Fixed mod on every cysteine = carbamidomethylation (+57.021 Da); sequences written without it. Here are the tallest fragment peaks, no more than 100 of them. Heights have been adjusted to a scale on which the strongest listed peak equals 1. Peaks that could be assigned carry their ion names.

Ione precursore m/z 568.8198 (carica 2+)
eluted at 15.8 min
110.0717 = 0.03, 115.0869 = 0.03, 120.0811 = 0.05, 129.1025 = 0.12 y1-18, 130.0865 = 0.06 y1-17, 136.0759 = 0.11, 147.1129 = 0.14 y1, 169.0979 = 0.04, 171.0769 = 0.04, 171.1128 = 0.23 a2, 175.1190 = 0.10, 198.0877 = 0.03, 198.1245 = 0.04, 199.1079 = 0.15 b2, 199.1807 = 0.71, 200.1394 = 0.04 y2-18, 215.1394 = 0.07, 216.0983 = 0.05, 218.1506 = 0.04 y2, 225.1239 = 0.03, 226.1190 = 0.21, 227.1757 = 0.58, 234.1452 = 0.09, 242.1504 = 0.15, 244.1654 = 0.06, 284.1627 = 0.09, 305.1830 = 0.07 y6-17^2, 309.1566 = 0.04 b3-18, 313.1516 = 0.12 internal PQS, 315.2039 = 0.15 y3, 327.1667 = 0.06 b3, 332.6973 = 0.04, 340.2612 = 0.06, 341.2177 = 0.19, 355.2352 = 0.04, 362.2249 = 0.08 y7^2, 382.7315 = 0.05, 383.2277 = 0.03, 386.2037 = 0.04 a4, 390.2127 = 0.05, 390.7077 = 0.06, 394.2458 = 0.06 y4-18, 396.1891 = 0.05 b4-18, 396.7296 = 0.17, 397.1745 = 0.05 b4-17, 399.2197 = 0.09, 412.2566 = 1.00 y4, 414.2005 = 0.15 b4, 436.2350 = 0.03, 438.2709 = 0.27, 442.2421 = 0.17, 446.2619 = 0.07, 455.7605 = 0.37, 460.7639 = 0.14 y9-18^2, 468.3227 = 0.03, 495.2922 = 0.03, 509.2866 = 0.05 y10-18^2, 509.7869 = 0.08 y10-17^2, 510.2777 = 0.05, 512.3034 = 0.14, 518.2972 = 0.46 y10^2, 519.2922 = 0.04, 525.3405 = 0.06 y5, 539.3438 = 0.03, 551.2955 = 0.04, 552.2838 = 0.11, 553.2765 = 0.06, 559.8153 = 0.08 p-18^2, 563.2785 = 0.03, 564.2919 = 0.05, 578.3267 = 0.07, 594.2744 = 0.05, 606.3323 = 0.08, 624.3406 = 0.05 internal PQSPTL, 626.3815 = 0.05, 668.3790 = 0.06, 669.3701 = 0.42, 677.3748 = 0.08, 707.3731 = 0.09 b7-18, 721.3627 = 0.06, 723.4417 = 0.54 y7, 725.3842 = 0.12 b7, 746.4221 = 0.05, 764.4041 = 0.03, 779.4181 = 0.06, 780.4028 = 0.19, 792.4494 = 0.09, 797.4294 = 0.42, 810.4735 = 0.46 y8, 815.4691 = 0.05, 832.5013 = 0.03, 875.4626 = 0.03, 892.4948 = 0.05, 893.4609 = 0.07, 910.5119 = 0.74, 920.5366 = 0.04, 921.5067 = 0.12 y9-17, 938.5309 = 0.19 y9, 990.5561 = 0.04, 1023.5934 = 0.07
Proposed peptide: TPQSPTLPPAK, 0.99
Mods: none
Precursor mass error: +1.2 ppm
Intensity explained: 40%
Bond coverage: 9 of 10
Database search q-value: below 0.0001
From protein: Coxsackievirus and adenovirus receptor (CXADR, P78310)
Taxon: Homo sapiens
Neutral mass: 1135.625 Da
Stretches of unproven order: P5-T6

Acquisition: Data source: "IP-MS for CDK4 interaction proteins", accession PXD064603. Species of origin: Homo sapiens. The sample: strain: HEK-293T; material: cells; genotype: Flag-CDK4 overexpression; treatment: anti-Flag immunoprecipitation; time: 48 h after transfection; extract: Flag M2-agarose pull-down, SDS-PAGE. Digestion of the proteins employed trypsin. The peptide ions were fragmented by HCD; the mass spectrometer was Orbitrap Fusion Lumos.